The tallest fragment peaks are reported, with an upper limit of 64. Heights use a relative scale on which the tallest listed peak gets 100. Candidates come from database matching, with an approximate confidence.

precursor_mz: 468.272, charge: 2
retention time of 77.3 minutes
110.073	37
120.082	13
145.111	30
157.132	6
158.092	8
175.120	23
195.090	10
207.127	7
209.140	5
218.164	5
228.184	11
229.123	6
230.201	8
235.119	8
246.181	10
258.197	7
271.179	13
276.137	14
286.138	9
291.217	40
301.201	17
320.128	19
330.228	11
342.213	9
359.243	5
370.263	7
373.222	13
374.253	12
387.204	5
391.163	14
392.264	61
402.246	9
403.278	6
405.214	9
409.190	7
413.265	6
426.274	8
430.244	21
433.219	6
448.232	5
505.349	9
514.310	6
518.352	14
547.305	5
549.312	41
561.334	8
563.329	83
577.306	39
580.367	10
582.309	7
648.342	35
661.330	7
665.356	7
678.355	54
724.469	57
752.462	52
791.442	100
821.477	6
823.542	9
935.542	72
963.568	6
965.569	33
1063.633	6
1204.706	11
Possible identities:
  (itraq4)-LDGFAIR - almost certain
Theoretical neutral mass: 934.5358 Da; Explained intensity: 41%; Observed mass: 934.529 Da
Annotation:
  175.120 y1
  359.243 y3
  563.329 y5
  678.355 y6
  258.197 b1
  373.222 b2
  430.244 b3
  577.306 b4
  648.342 b5
  158.092 y1-NH3
  271.179 y2-NH3
  342.213 y3-NH3
  661.330 y6-NH3
  230.201 a1
  402.246 a3
  935.542 prec
  276.137 internal GFA
  320.128 internal DGF
  391.163 internal DGFA
  120.082 imm F
  145.111 cleaved tag

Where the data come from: Species sampled: Acidithiobacillus ferrooxidans ATCC 53993. Experimental condition: strain: ATCC 53993; material: cells; itraq mix: control (114), adapted to 100 mM CdSO4 (115), 60 min shock in 75 mM CdSO4 (116). For digestion, trypsin was used. What were the spectra measured on? TripleTOF 5600.